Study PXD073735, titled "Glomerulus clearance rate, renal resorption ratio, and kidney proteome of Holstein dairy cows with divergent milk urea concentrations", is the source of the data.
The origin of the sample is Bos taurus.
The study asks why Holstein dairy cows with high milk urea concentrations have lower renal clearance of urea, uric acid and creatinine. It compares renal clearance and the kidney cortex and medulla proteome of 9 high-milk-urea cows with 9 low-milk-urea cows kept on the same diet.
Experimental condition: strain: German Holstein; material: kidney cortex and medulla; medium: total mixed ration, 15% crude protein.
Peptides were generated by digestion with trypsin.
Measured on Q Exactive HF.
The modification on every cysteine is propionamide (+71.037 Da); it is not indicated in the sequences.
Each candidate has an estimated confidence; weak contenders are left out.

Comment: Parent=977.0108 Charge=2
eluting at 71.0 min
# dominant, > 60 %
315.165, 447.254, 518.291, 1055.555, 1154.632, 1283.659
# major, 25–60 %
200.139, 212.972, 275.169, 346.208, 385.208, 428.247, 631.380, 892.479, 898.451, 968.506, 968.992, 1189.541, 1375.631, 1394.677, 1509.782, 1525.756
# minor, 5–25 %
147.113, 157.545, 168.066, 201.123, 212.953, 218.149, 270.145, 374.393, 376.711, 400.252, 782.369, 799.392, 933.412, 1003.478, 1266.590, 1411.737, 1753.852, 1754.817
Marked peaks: 147.11 is y1 | 218.15 is y2 | 275.17 is y3 | 346.21 is y4 | 447.25 is y5 | 518.29 is y6 | 631.38 is y7 | 892.48 is y9 | 1055.56 is y10 | 1154.63 is y11 | 1283.66 is y12 | 1411.74 is y13 | 1525.76 is y14 | 1753.85 is y16 | 200.14 is b2 | 315.17 is b3 | 428.25 is b4 | 799.39 is b7 | 898.45 is b8 | 201.12 is y2-NH3 | 1394.68 is y13-NH3 | 782.37 is b7-NH3 | 400.25 is a4 | 968.51 is p-NH3++
Best match: AKDINQEVYNFLATAGAK
Assignment confidence: 99%
Formula: C87H137N23O28
Monoisotopic mass: 1952.0003 Da
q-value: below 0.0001
Protein match: Aconitate hydratase, mitochondrial (ACO2, P20004)
Location: 143-160
Precursor neutral mass: 1952.007 Da
Order not shown by the fragments: A1-K2, N10-F11